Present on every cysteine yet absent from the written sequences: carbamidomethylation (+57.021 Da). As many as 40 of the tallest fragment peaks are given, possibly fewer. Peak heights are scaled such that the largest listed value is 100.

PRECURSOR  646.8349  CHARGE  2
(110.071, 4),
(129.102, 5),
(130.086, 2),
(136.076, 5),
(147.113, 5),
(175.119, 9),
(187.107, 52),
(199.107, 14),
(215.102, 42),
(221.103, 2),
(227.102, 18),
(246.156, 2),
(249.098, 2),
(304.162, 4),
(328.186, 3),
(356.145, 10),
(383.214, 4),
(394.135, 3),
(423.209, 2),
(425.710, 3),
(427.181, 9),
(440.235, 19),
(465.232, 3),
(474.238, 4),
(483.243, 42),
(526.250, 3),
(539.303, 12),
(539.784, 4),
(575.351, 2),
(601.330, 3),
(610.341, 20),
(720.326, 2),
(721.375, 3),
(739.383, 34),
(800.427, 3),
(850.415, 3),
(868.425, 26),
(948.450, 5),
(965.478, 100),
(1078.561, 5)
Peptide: DVLPEEAVGHAR (confidence 99%)
Calculated mass: 1291.6521 Da | Precursor error: +2.5 ppm | Intensity explained: 92% | Backbone bonds with an ion: 10 of 11 | Protein: SAM and SH3 domain-containing protein 3 (SASH3, O75995) | Residues: 230-241 | Species: Homo sapiens
Peaks accounted for: 110.071 = H immonium, 175.119 = y1, 187.107 = a2, 199.107 = internal PE-CO, 215.102 = b2, 227.102 = internal PE, 246.156 = y2, 328.186 = b3, 356.145 = internal PEE, 383.214 = y3, 423.209 = y4-NH3, 425.710 = y8-H2O(2+), 427.181 = internal PEEA, 440.235 = y4, 474.238 = y9-H2O(2+), 483.243 = y9(2+), 526.250 = internal PEEAV, 539.303 = y5, 539.784 = y10(2+), 610.341 = y6, 721.375 = y7-H2O, 739.383 = y7, 850.415 = y8-H2O, 868.425 = y8, 948.450 = y9-NH3, 965.478 = y9, 1078.561 = y10

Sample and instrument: The specimen is from Homo sapiens. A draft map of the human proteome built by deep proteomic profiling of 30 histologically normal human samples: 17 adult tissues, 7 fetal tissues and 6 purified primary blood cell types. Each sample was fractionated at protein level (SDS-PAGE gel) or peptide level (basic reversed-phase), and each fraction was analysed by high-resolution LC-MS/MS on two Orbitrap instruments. The sample: clinical group: histologically normal; time: adult; material: B cells; extract: basic reversed-phase peptide fractionation; method: basic reversed-phase fractionation, LTQ Orbitrap Elite; fraction: 17. The spectra were recorded with HCD fragmentation.